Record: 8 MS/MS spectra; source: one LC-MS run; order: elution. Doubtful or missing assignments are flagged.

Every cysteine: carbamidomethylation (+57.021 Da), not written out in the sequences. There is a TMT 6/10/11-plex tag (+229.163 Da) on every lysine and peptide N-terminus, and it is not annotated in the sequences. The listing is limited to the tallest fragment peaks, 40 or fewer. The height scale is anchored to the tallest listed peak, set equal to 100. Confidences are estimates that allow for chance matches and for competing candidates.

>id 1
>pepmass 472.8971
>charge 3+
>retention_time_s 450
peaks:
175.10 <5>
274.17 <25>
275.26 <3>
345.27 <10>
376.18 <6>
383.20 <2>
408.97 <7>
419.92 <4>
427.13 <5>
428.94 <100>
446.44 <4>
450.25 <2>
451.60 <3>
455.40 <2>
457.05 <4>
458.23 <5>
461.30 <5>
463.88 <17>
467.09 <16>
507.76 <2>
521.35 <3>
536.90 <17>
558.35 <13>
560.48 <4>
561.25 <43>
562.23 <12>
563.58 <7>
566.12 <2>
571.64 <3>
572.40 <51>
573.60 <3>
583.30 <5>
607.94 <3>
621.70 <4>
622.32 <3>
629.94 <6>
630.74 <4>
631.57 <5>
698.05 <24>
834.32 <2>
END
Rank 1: DTDSSVASEVR with a sodium ion in place of a proton (+21.982 Da) (unlocalised) - 0.90
Protein: Lipolysis-stimulated lipoprotein receptor (LSR, Q86X29); Position in protein: 378-388; Taxon: Homo sapiens
Fragment annotation:
- 175.10: y1+
- 274.17: y2+
- 345.27: b1+
- 428.94: y8++
- 467.09: precursor-H2O+++
- 536.90: y10++
- 561.25: b3+
- 562.23: b3+ isotope
- 572.40: b9++
- 583.30: y5+
- 834.32: b6+

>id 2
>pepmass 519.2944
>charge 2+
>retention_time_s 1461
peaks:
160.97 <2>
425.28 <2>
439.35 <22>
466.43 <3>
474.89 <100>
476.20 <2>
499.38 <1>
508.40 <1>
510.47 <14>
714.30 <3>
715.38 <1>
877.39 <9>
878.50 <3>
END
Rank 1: VGLTNYAA - 0.90
Mods: only the fixed ones; Molecular formula: C44[13C]4H77N10[15N]O14; Protein: Large ribosomal subunit protein uL18 (RPL5, P46777); Position in protein: 90-97; Taxon: Homo sapiens; Order taken from the database: V1-N5
Fragment annotation:
- 160.97: y2+
- 510.47: precursor-H2O++
- 714.30: b5+
- 715.38: b5+ isotope
- 877.39: b6+
- 878.50: b6+ isotope

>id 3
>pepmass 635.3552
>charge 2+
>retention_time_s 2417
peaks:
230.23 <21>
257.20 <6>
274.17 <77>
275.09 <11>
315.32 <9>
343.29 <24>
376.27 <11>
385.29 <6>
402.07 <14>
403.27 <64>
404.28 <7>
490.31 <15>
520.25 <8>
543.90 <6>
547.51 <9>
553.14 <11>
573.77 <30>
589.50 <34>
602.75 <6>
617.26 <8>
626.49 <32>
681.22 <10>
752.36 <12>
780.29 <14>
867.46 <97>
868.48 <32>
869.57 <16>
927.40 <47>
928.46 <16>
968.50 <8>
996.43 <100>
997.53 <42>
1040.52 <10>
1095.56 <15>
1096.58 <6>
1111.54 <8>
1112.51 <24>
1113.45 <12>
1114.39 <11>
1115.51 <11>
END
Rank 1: IFVYDEVR - 0.99
Mods: only the fixed ones; Molecular formula: C57[13C]4H93N12[15N]O16; Protein: Sodium/potassium-transporting ATPase subunit alpha-1 (ATP1A1, P05023); Position in protein: 998-1005; Taxon: Homo sapiens; Order taken from the database: none
Fragment annotation:
- 257.20: y2-NH3+
- 274.17: y2+
- 315.32: a1+
- 343.29: b1+
- 385.29: y3-H2O+
- 403.27: y3+
- 404.28: y3+ isotope
- 490.31: b2+
- 589.50: b3+
- 626.49: precursor-H2O++
- 681.22: y5+
- 752.36: b4+
- 780.29: y6+
- 867.46: b5+
- 868.48: b5+ isotope
- 927.40: y7+
- 928.46: y7+ isotope
- 968.50: a6+
- 996.43: b6+
- 997.53: b6+ isotope
- 1095.56: b7+
- 1096.58: b7+ isotope

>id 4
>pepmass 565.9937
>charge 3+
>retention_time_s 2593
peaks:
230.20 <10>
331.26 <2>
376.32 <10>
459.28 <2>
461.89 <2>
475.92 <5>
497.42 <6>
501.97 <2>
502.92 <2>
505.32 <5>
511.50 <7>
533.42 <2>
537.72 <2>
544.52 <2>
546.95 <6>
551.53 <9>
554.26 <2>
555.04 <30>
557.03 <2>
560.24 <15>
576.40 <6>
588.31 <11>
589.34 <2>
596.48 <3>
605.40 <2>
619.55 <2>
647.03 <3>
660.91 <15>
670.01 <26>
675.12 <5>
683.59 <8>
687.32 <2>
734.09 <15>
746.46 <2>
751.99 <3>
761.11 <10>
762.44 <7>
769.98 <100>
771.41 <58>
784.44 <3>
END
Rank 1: unassigned

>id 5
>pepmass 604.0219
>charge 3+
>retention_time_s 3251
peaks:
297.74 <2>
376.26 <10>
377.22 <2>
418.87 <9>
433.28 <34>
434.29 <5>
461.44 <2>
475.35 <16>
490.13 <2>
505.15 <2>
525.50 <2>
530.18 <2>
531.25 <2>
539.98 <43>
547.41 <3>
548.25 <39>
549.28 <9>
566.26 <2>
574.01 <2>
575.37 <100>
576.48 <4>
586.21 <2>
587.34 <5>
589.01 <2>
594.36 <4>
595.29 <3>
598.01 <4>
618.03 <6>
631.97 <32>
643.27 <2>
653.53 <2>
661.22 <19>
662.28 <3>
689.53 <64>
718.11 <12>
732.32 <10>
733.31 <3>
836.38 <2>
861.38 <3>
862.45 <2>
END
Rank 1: NLHLELEALN(deam)GK - 0.99
Mods: deamidation on N10; Molecular formula: C75[13C]8H138N18[15N]2O24; Protein: Intersectin-2 (ITSN2, Q9NZM3); Position in protein: 490-501; Taxon: Homo sapiens; Order taken from the database: N1-H3, L4-E5
Fragment annotation:
- 376.26: y1+
- 377.22: y1+ isotope
- 418.87: b5++
- 433.28: y2+
- 434.29: y2+ isotope
- 475.35: b6++
- 539.98: b7++
- 548.25: y3+
- 549.28: y3+ isotope
- 575.37: b8++
- 594.36: b3+
- 598.01: precursor-H2O+++
- 631.97: b9++
- 661.22: y4+
- 662.28: y4+ isotope
- 689.53: b10++
- 718.11: b11++
- 732.32: y5+
- 733.31: y5+ isotope
- 836.38: b5+
- 861.38: y6+
- 862.45: y6+ isotope

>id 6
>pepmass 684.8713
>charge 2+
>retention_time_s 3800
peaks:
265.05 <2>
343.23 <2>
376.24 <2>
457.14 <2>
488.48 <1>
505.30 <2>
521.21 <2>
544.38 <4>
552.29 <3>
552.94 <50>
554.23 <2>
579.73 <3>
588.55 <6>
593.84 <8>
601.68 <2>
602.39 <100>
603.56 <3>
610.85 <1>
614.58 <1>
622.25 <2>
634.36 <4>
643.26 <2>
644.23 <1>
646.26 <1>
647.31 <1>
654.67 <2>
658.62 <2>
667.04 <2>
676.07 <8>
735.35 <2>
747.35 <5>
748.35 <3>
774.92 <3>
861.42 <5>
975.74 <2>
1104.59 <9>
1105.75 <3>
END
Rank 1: YQILNNEVF - 0.90
Mods: only the fixed ones; Molecular formula: C61[13C]4H98N13[15N]O18; Protein: Cytoplasmic FMR1-interacting protein 2 (CYFIP2, Q96F07); Position in protein: 1235-1243; Taxon: Homo sapiens; Order taken from the database: Y1-I3, N6-E7, V8-F9
Fragment annotation:
- 265.05: y2+
- 376.24: y3-H2O+
- 622.25: y5+
- 634.36: b3+
- 676.07: precursor-H2O++
- 735.35: y6+
- 747.35: b4+
- 748.35: b4+ isotope
- 861.42: b5+
- 1104.59: b7+
- 1105.75: b7+ isotope

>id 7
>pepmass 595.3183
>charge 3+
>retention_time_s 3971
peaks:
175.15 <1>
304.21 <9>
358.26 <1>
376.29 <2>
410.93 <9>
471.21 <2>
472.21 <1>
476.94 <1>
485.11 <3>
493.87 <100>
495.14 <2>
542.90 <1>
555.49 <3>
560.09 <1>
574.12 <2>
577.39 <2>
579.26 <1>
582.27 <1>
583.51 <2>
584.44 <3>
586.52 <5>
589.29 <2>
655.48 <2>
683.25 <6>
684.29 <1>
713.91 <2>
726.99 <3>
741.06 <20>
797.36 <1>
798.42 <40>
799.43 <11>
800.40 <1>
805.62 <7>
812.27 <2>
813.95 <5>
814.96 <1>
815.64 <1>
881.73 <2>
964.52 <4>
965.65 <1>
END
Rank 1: QIIVDPLSFSEER plus a sodium ion in place of a proton (+21.982 Da), site not determined - 0.90
Protein: Catenin alpha-1 (CTNNA1, P35221); Position in protein: 288-300; Taxon: Homo sapiens
Fragment annotation:
- 304.21: y2+
- 493.87: y8++
- 584.44: b3+
- 683.25: b4+
- 684.29: b4+ isotope
- 741.06: b11++
- 798.42: b5+
- 799.43: b5+ isotope
- 805.62: b12++

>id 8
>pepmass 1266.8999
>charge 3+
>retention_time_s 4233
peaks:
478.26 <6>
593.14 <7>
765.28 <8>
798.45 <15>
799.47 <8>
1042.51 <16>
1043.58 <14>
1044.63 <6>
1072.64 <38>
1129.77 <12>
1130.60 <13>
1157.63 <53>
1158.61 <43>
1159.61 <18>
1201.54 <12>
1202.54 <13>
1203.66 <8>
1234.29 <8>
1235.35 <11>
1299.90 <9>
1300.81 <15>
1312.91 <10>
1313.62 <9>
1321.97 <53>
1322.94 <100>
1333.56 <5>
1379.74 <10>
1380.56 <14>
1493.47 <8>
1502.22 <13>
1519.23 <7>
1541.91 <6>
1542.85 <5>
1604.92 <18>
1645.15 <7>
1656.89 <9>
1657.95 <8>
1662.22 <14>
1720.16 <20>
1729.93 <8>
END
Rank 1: LGLGIDEDDPTADDTSAAVTEEMPPLEGDDDTSR plus a sodium ion in place of a proton (+21.982 Da), site not determined - 0.40
Fragment annotation:
- 478.26: y4+
- 593.14: y5+
- 765.28: y7+
- 798.45: b6+
- 799.47: b6+ isotope
- 1042.51: b8+
- 1129.77: y21++
- 1157.63: b9+
- 1158.61: b9+ isotope
- 1201.54: y11+
- 1234.29: b22++
- 1299.90: b23++
- 1312.91: y25-H2O++ or y25-NH3++
- 1321.97: y25++
- 1541.91: b13+
- 1542.85: b13+ isotope
- 1720.16: y33-NH3++ or y33-H2O++

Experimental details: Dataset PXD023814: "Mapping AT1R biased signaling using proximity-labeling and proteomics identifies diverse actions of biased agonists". Species: Homo sapiens. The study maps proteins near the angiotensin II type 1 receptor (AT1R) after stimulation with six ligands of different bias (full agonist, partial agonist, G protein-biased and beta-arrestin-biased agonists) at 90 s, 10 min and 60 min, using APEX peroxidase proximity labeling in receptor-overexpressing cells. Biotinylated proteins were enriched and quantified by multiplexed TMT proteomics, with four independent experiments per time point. Recorded for this sample: material: cells (streptavidin-enriched proximity-labeled proteins); genotype: doxycycline-inducible AT1R-APEX overexpression; extract: biotin-streptavidin enrichment; method: TMT multiplexed labeling, Orbitrap. Proteolysis: trypsin. Fragmented by CID. Fragment m/z values are accurate only to about 0.5.